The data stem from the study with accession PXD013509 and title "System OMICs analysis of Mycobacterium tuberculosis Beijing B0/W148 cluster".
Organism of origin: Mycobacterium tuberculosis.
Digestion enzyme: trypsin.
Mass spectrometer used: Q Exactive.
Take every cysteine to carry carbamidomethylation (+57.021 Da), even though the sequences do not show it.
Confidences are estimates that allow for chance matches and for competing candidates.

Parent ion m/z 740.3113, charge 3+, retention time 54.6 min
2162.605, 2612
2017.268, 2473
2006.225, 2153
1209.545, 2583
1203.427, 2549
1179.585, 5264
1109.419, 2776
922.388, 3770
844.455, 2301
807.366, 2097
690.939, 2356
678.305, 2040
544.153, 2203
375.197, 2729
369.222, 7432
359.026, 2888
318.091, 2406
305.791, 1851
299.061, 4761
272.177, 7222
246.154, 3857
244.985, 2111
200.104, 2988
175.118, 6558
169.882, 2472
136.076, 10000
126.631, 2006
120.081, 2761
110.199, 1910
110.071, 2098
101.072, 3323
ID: SDEQFAAAQADYDEAMTEAR
Conf.: strong, 90%
Modifications: none; Precursor mass error: +0.0 ppm; Bond coverage: 5 of 19; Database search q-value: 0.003; Protein's organism: Mycobacterium tuberculosis; Observed mass: 2217.912 Da
Peak annotations: y1 at 175.118, y2 at 246.154, y3 at 375.197, y7 at 807.366, y8 at 922.388, Q immonium at 101.072, F immonium at 120.081, Y immonium at 136.076